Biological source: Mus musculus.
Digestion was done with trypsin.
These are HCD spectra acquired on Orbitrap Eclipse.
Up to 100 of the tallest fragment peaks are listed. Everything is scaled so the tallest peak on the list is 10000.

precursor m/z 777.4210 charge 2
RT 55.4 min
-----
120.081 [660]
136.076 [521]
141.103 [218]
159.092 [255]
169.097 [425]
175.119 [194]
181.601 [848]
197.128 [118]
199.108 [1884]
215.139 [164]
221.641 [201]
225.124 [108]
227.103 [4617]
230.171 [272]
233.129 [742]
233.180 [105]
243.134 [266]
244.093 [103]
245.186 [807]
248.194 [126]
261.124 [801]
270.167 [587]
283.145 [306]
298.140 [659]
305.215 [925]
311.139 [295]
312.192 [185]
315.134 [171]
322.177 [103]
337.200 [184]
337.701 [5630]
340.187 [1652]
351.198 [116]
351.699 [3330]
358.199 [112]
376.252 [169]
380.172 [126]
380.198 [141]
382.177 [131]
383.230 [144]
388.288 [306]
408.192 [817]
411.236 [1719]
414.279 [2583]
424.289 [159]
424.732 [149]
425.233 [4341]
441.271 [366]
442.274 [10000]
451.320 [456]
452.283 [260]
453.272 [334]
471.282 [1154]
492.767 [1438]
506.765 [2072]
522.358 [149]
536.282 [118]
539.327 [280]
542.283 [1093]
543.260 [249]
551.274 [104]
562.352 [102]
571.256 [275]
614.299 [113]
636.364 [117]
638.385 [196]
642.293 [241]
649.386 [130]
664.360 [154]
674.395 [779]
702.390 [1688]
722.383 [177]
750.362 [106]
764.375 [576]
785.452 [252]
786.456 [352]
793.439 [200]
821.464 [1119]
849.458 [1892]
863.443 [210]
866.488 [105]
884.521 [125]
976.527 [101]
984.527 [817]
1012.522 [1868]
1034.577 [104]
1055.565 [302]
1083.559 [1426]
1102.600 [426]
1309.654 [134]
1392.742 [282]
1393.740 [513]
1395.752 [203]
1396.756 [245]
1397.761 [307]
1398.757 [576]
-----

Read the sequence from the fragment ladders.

The precursor at m/z 777.4210, charge 2+, has a neutral mass of 1552.827 Da.

b ladder as read from the N-terminus, with a proton (1.007) as the base:
b1 442.274: +441.267 = H with the terminal +304.21
b2 539.327: +97.053 = P
b3 702.390: +163.063 = Y
b4 849.458: +147.068 = F
b5 1012.522: +163.064 = Y
b6 1083.559: +71.037 = A
b8 1309.654: +226.095 = a gap (could be E + P, in either order)
Gap from the last b ion to MH+ - H2O: 226.17 = maybe L/I + L/I

So far the sequence reads [+304.2071]-HPYFYA{226.095}{226.17}, with masses in place of the unread parts.

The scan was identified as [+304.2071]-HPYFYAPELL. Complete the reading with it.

- PE: calculated 226.095, observed 226.095
- LL: calculated 226.168, observed 226.17
The peptide's calculated mass is 1552.825 Da.

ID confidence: 99%
Peak annotations: [(442.274, "b1"), (414.279, "a1"), (506.765, "b5++"), (849.458, "b4"), (1012.522, "b5"), (702.390, "b3"), (340.187, "internal-PEL"), (1083.559, "b6"), (471.282, "y4"), (821.464, "a4"), (542.283, "b6++"), (305.215, "tag ion"), (408.192, "internal-PYF"), (984.527, "a5"), (245.186, "y2"), (674.395, "a3"), (120.081, "imm F"), (298.140, "internal-APE"), (136.076, "imm Y"), (453.272, "y4-H2O"), (1055.565, "a6"), (539.327, "b2"), (571.256, "internal-PYFY"), (642.293, "internal-PYFYA"), (1309.654, "b8"), (382.177, "internal-FYA"), (322.177, "internal-PEL-H2O")]